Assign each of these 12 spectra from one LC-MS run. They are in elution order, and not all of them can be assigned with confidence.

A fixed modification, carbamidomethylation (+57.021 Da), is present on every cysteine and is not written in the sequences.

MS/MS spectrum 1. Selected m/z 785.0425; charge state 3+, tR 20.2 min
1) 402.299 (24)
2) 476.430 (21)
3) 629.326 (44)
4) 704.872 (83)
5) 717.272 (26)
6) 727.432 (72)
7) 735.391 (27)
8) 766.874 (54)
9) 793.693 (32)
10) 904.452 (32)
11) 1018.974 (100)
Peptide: TSKPYDEPDGPYVM[Oxidation]KPVEER
How sure: 0.60
Fragment matches:
1) 402.299 (24) unassigned
2) 476.430 (21) unassigned
3) 629.326 (44) y5
4) 704.872 (83) unassigned
5) 717.272 (26) int PYDEPD
6) 727.432 (72) unassigned
7) 735.391 (27) unassigned
8) 766.874 (54) y13 2+
9) 793.693 (32) unassigned
10) 904.452 (32) y7
11) 1018.974 (100) y17 2+

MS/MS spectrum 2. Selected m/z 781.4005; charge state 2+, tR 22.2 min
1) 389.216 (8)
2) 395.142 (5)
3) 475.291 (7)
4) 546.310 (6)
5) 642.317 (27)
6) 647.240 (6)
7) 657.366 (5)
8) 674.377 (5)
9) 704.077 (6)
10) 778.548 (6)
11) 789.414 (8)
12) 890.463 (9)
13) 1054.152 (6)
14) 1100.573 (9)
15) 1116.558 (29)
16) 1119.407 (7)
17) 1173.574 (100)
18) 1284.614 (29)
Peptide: FLQGPETDQATVQK
How sure: 0.90
Molecular formula: C68H108N18O24
Precursor error: +5.2 ppm
Intensity explained: 82%
Fragment matches:
1) 389.216 (8) b3
2) 395.142 (5) unassigned
3) 475.291 (7) y4
4) 546.310 (6) unassigned
5) 642.317 (27) y12-H2O 2+
6) 647.240 (6) unassigned
7) 657.366 (5) y6-NH3
8) 674.377 (5) y6
9) 704.077 (6) unassigned
10) 778.548 (6) unassigned
11) 789.414 (8) y7
12) 890.463 (9) y8
13) 1054.152 (6) unassigned
14) 1100.573 (9) unassigned
15) 1116.558 (29) y10
16) 1119.407 (7) unassigned
17) 1173.574 (100) y11
18) 1284.614 (29) y12-NH3

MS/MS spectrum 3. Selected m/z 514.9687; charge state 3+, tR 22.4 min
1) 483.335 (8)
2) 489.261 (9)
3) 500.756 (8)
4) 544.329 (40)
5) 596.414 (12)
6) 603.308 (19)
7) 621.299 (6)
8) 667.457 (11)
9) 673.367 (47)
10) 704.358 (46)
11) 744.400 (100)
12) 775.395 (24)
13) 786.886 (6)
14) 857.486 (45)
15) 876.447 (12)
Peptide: LKVAIAATATNDAVGK
How sure: 0.90
Molecular formula: C67H119N19O22
Precursor error: +4.2 ppm
Intensity explained: 36%
Fragment matches:
1) 483.335 (8) unassigned
2) 489.261 (9) y5
3) 500.756 (8) y11-H2O 2+
4) 544.329 (40) unassigned
5) 596.414 (12) b6
6) 603.308 (19) y6
7) 621.299 (6) unassigned
8) 667.457 (11) b7
9) 673.367 (47) unassigned
10) 704.358 (46) y7
11) 744.400 (100) unassigned
12) 775.395 (24) y8
13) 786.886 (6) unassigned
14) 857.486 (45) unassigned
15) 876.447 (12) y9

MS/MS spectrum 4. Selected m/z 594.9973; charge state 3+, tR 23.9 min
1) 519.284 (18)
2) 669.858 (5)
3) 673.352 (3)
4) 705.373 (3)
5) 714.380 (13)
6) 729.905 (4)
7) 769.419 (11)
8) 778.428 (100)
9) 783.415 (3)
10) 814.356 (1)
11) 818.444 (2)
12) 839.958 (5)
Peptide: NLPLLREEVSREEAK
How sure: 0.90
Molecular formula: C76H131N23O26
Precursor error: +3.6 ppm
Intensity explained: 73%
Fragment matches:
1) 519.284 (18) unassigned
2) 669.858 (5) unassigned
3) 673.352 (3) y11 2+
4) 705.373 (3) unassigned
5) 714.380 (13) unassigned
6) 729.905 (4) y12 2+
7) 769.419 (11) y13-H2O 2+
8) 778.428 (100) y13 2+
9) 783.415 (3) b13 2+
10) 814.356 (1) unassigned
11) 818.444 (2) y7
12) 839.958 (5) unassigned

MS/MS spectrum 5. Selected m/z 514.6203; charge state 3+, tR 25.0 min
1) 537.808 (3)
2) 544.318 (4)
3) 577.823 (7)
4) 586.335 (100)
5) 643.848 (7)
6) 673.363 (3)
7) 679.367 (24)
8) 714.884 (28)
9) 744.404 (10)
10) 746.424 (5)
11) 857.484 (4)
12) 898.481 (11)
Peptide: LAADPATRPVFEVR
How sure: 0.90
Molecular formula: C69H112N20O20
Precursor error: +1.9 ppm
Intensity explained: 85%
Fragment matches:
1) 537.808 (3) y9 2+
2) 544.318 (4) unassigned
3) 577.823 (7) y10-NH3 2+
4) 586.335 (100) y10 2+
5) 643.848 (7) y11 2+
6) 673.363 (3) unassigned
7) 679.367 (24) y12 2+
8) 714.884 (28) y13 2+
9) 744.404 (10) unassigned
10) 746.424 (5) y6
11) 857.484 (4) unassigned
12) 898.481 (11) unassigned

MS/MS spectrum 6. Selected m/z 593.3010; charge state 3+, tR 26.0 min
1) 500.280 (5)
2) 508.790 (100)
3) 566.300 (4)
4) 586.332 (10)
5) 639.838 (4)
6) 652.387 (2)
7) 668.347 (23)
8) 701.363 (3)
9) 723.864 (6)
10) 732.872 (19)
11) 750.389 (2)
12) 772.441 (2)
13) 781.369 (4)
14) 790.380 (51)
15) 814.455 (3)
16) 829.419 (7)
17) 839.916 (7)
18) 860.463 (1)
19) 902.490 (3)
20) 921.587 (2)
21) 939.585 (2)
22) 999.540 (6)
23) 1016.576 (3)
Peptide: VVDEGFDPSYGARPLR
How sure: 0.90
Molecular formula: C79H120N22O25
Precursor error: +0.9 ppm
Intensity explained: 88%
Fragment matches:
1) 500.280 (5) y9-NH3 2+
2) 508.790 (100) y9 2+
3) 566.300 (4) y10 2+
4) 586.332 (10) unassigned
5) 639.838 (4) y11 2+
6) 652.387 (2) y6-NH3
7) 668.347 (23) y12 2+
8) 701.363 (3) unassigned
9) 723.864 (6) y13-H2O 2+
10) 732.872 (19) y13 2+
11) 750.389 (2) unassigned
12) 772.441 (2) unassigned
13) 781.369 (4) y14-H2O 2+
14) 790.380 (51) y14 2+
15) 814.455 (3) unassigned
16) 829.419 (7) unassigned
17) 839.916 (7) y15 2+
18) 860.463 (1) unassigned
19) 902.490 (3) y8-NH3
20) 921.587 (2) unassigned
21) 939.585 (2) unassigned
22) 999.540 (6) y9-NH3
23) 1016.576 (3) y9

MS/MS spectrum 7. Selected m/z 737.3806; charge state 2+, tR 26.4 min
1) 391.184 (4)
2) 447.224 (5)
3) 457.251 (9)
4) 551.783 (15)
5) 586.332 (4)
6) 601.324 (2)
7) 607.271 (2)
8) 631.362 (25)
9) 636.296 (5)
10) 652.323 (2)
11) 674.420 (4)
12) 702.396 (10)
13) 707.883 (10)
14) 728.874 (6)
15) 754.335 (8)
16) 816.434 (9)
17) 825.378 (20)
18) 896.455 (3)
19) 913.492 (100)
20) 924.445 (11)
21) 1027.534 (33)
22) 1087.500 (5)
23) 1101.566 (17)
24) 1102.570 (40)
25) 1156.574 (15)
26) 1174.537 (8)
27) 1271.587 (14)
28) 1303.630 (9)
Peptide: VAFENPNAPVYPR
How sure: 0.99
Molecular formula: C68H100N18O19
Precursor error: +3.7 ppm
Intensity explained: 62%
Fragment matches:
1) 391.184 (4) unassigned
2) 447.224 (5) b4
3) 457.251 (9) y8 2+
4) 551.783 (15) unassigned
5) 586.332 (4) unassigned
6) 601.324 (2) unassigned
7) 607.271 (2) unassigned
8) 631.362 (25) y5
9) 636.296 (5) unassigned
10) 652.323 (2) y11 2+
11) 674.420 (4) unassigned
12) 702.396 (10) y6
13) 707.883 (10) unassigned
14) 728.874 (6) prec-NH3 2+
15) 754.335 (8) unassigned
16) 816.434 (9) y7
17) 825.378 (20) b8-H2O
18) 896.455 (3) y8-NH3
19) 913.492 (100) y8
20) 924.445 (11) unassigned
21) 1027.534 (33) y9
22) 1087.500 (5) unassigned
23) 1101.566 (17) unassigned
24) 1102.570 (40) unassigned
25) 1156.574 (15) y10
26) 1174.537 (8) unassigned
27) 1271.587 (14) unassigned
28) 1303.630 (9) y11
Probably co-isolated: TTPSYVAFTDSER/2 at m/z 737.35, with 607.271 [y5]; 754.335 [y6]; 924.445 [y8]; 1087.500 [y9]; 1174.537 [y10]; 1271.587 [y11]

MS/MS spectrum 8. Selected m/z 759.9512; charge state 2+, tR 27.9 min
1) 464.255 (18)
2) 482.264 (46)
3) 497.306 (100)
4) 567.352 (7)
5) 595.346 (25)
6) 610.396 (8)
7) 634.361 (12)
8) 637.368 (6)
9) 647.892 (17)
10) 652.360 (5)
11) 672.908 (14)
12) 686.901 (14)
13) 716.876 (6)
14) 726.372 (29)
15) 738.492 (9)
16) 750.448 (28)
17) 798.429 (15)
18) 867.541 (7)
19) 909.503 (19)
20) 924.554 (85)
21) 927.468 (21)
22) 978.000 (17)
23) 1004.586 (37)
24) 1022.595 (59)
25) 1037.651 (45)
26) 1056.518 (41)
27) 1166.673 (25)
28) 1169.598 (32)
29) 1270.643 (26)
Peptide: [Gln->pyro-Glu]-QLKELGEKIPGPVK
How sure: 0.99
Molecular formula: C70H119N17O20
Precursor error: +4.0 ppm
Intensity explained: 70%
Fragment matches:
1) 464.255 (18) b4-H2O
2) 482.264 (46) b4
3) 497.306 (100) y5
4) 567.352 (7) a5
5) 595.346 (25) b5
6) 610.396 (8) y6
7) 634.361 (12) b6-H2O
8) 637.368 (6) b12 2+
9) 647.892 (17) y12 2+
10) 652.360 (5) b6
11) 672.908 (14) unassigned
12) 686.901 (14) b13 2+
13) 716.876 (6) unassigned
14) 726.372 (29) unassigned
15) 738.492 (9) y7
16) 750.448 (28) unassigned
17) 798.429 (15) unassigned
18) 867.541 (7) y8
19) 909.503 (19) b8
20) 924.554 (85) y9
21) 927.468 (21) unassigned
22) 978.000 (17) unassigned
23) 1004.586 (37) b9-H2O
24) 1022.595 (59) b9
25) 1037.651 (45) y10
26) 1056.518 (41) unassigned
27) 1166.673 (25) y11
28) 1169.598 (32) unassigned
29) 1270.643 (26) unassigned

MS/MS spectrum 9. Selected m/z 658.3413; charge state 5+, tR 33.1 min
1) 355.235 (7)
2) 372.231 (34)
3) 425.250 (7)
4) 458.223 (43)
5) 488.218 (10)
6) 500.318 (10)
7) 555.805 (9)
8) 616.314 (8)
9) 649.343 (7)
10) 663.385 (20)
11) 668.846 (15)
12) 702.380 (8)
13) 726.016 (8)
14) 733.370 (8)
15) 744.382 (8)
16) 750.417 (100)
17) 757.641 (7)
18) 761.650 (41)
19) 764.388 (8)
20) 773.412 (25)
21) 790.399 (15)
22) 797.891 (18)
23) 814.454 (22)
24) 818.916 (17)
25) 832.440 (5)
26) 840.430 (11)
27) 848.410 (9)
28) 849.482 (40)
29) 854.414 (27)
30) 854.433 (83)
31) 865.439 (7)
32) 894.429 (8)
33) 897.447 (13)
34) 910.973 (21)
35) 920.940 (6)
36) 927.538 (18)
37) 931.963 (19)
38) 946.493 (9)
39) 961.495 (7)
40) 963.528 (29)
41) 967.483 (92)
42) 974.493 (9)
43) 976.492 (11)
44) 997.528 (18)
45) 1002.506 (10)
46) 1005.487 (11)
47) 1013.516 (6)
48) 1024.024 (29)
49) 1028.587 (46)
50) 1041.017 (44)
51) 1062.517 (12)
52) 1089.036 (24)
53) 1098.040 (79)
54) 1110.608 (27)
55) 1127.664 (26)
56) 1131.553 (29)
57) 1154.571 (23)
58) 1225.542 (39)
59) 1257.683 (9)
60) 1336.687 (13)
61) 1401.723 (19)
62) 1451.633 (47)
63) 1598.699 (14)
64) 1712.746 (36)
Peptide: MLAGLLKPDDTEGPDREIPEFNVSYKPQK
How sure: 0.90
Molecular formula: C146H231N37O47S
Precursor error: +4.8 ppm
Intensity explained: 35%
Protein: ABC transporter E family member 2 (ABCE2, Q8LPJ4)
Location: 393-421
Fragment matches:
1) 355.235 (7) int LAGL
2) 372.231 (34) y3
3) 425.250 (7) y7 2+
4) 458.223 (43) unassigned
5) 488.218 (10) int PEFN
6) 500.318 (10) y4
7) 555.805 (9) y9 2+
8) 616.314 (8) unassigned
9) 649.343 (7) unassigned
10) 663.385 (20) y5
11) 668.846 (15) y11 2+
12) 702.380 (8) unassigned
13) 726.016 (8) unassigned
14) 733.370 (8) unassigned
15) 744.382 (8) unassigned
16) 750.417 (100) y6
17) 757.641 (7) unassigned
18) 761.650 (41) unassigned
19) 764.388 (8) unassigned
20) 773.412 (25) unassigned
21) 790.399 (15) unassigned
22) 797.891 (18) unassigned
23) 814.454 (22) unassigned
24) 818.916 (17) unassigned
25) 832.440 (5) unassigned
26) 840.430 (11) unassigned
27) 848.410 (9) unassigned
28) 849.482 (40) y7
29) 854.414 (27) y22 3+
30) 854.433 (83) unassigned
31) 865.439 (7) unassigned
32) 894.429 (8) unassigned
33) 897.447 (13) unassigned
34) 910.973 (21) unassigned
35) 920.940 (6) unassigned
36) 927.538 (18) unassigned
37) 931.963 (19) unassigned
38) 946.493 (9) y8-NH3
39) 961.495 (7) unassigned
40) 963.528 (29) y8
41) 967.483 (92) b18-H2O 2+
42) 974.493 (9) unassigned
43) 976.492 (11) b18 2+
44) 997.528 (18) unassigned
45) 1002.506 (10) y17 2+
46) 1005.487 (11) unassigned
47) 1013.516 (6) unassigned
48) 1024.024 (29) unassigned
49) 1028.587 (46) unassigned
50) 1041.017 (44) unassigned
51) 1062.517 (12) unassigned
52) 1089.036 (24) unassigned
53) 1098.040 (79) unassigned
54) 1110.608 (27) y9
55) 1127.664 (26) unassigned
56) 1131.553 (29) unassigned
57) 1154.571 (23) b21-NH3 2+
58) 1225.542 (39) unassigned
59) 1257.683 (9) unassigned
60) 1336.687 (13) y11
61) 1401.723 (19) y24 2+
62) 1451.633 (47) unassigned
63) 1598.699 (14) unassigned
64) 1712.746 (36) unassigned

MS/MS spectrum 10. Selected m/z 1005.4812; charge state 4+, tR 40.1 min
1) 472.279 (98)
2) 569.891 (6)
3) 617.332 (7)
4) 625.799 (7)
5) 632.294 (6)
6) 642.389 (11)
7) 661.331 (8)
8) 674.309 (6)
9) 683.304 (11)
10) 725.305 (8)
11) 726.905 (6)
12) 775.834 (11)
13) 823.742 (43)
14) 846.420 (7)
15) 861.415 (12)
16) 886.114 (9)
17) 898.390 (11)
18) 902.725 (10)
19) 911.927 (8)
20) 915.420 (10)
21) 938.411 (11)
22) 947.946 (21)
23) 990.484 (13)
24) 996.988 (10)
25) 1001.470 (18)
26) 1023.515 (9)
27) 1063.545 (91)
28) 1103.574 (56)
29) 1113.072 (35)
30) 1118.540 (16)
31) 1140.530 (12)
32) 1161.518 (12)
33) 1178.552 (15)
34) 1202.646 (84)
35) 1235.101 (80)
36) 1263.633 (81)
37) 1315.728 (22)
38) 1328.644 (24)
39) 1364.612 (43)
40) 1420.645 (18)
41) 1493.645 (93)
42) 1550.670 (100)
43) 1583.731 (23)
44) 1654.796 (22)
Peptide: GKEMSKAESETGEEGPM[Oxidation]VTESDIQHIVSSWTGIPVEK
How sure: 0.90
Molecular formula: C170H272N44O64S2
Precursor error: +3.3 ppm
Intensity explained: 76%
Protein: Chaperone protein ClpC1, chloroplastic (CLPC1, Q9FI56)
Location: 554-590
Fragment matches:
1) 472.279 (98) y4
2) 569.891 (6) unassigned
3) 617.332 (7) unassigned
4) 625.799 (7) unassigned
5) 632.294 (6) unassigned
6) 642.389 (11) y6
7) 661.331 (8) b6
8) 674.309 (6) unassigned
9) 683.304 (11) unassigned
10) 725.305 (8) unassigned
11) 726.905 (6) y13 2+
12) 775.834 (11) b15 2+
13) 823.742 (43) y22 3+
14) 846.420 (7) unassigned
15) 861.415 (12) b8
16) 886.114 (9) unassigned
17) 898.390 (11) unassigned
18) 902.725 (10) unassigned
19) 911.927 (8) unassigned
20) 915.420 (10) unassigned
21) 938.411 (11) b18-H2O 2+
22) 947.946 (21) unassigned
23) 990.484 (13) unassigned
24) 996.988 (10) unassigned
25) 1001.470 (18) unassigned
26) 1023.515 (9) unassigned
27) 1063.545 (91) y19 2+
28) 1103.574 (56) y10
29) 1113.072 (35) y20 2+
30) 1118.540 (16) unassigned
31) 1140.530 (12) unassigned
32) 1161.518 (12) b11-NH3
33) 1178.552 (15) b11
34) 1202.646 (84) y11
35) 1235.101 (80) y22 2+
36) 1263.633 (81) y23 2+
37) 1315.728 (22) y12
38) 1328.644 (24) unassigned
39) 1364.612 (43) b13
40) 1420.645 (18) unassigned
41) 1493.645 (93) b14
42) 1550.670 (100) b15
43) 1583.731 (23) unassigned
44) 1654.796 (22) unassigned

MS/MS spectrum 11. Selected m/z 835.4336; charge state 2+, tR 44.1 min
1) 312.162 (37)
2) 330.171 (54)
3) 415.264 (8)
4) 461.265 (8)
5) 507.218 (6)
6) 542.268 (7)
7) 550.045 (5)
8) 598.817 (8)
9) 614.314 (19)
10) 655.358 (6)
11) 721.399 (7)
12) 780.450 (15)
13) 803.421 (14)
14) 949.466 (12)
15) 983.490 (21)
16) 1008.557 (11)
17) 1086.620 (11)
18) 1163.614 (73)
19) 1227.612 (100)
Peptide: LTDLPFFDLM[Oxidation]SIGGK
How sure: 0.90
Molecular formula: C77H120N16O23S
Precursor error: +5.6 ppm
Intensity explained: 70%
Fragment matches:
1) 312.162 (37) unassigned
2) 330.171 (54) b3
3) 415.264 (8) unassigned
4) 461.265 (8) y5
5) 507.218 (6) unassigned
6) 542.268 (7) unassigned
7) 550.045 (5) unassigned
8) 598.817 (8) unassigned
9) 614.314 (19) y11 2+
10) 655.358 (6) unassigned
11) 721.399 (7) y7
12) 780.450 (15) unassigned
13) 803.421 (14) unassigned
14) 949.466 (12) b8
15) 983.490 (21) y9
16) 1008.557 (11) unassigned
17) 1086.620 (11) unassigned
18) 1163.614 (73) y11-CH4SO
19) 1227.612 (100) y11

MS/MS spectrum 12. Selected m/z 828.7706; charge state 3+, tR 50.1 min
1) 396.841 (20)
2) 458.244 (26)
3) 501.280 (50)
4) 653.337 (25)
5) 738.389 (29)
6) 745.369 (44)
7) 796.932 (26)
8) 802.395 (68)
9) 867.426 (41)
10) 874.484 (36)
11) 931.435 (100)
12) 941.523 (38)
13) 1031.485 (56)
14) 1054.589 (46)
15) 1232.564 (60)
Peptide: VLNMVDGVLLVVDSVEGPM[Oxidation]PQTR
How sure: 0.90
Molecular formula: C107H182N28O35S2
Precursor error: +5.5 ppm
Intensity explained: 69%
Fragment matches:
1) 396.841 (20) unassigned
2) 458.244 (26) b4
3) 501.280 (50) y4
4) 653.337 (25) unassigned
5) 738.389 (29) y7-CH4SO
6) 745.369 (44) y6
7) 796.932 (26) unassigned
8) 802.395 (68) y7
9) 867.426 (41) unassigned
10) 874.484 (36) unassigned
11) 931.435 (100) y8
12) 941.523 (38) b9
13) 1031.485 (56) unassigned
14) 1054.589 (46) b10
15) 1232.564 (60) y11

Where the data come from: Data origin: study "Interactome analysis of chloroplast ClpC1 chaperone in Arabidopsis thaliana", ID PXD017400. The sample was sourced from Arabidopsis thaliana. Proteins were digested with trypsin. The measurements were made on Q Exactive.